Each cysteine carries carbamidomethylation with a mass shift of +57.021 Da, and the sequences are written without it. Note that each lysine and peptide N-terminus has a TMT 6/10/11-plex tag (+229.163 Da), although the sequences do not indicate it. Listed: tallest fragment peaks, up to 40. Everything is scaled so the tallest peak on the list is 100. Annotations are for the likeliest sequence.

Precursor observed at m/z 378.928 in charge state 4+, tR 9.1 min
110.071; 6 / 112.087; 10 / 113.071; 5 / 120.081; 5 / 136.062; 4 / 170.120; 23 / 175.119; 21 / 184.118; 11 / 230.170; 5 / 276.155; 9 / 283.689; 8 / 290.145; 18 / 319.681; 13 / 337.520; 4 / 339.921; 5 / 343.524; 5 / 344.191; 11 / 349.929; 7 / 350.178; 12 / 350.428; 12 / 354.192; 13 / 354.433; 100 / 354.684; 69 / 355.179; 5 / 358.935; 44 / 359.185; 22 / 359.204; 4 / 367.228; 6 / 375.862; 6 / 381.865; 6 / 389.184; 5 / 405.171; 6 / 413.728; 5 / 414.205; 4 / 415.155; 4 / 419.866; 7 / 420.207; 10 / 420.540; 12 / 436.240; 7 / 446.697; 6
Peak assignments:
mz,ion
110.071,imm H
112.087,imm R-NH3
120.081,imm F
175.119,y1+
184.118,b1++
230.170,cleaved tag
290.145,y2+
319.681,b3++
354.192,b4-H3PO4++
354.433,precursor-H3PO4++++
354.684,precursor-H3PO4++++ iso1
367.228,b1+
389.184,y6-H3PO4++
405.171,y3+
446.697,y7-H3PO4++
Ranking:
* HRDS[Phospho]FRDDR [99%]
Modifications: phosphorylation on S4; Chemical formula: C56[13C]4H95N21[15N]O22P; Theoretical neutral mass: 1511.6833 Da; Organism: Danio rerio; Observed mass: 1511.683 Da

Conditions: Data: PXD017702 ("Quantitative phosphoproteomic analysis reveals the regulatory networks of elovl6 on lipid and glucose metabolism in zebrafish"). In terms of species, the sample is from Danio rerio. Conditions of this sample: material: liver; extract: IMAC phosphopeptide enrichment; tmt mix: wild type and elovl6 knockout livers. Protein cleavage by trypsin. Fragmentation by HCD; spectra measured on Q Exactive Plus.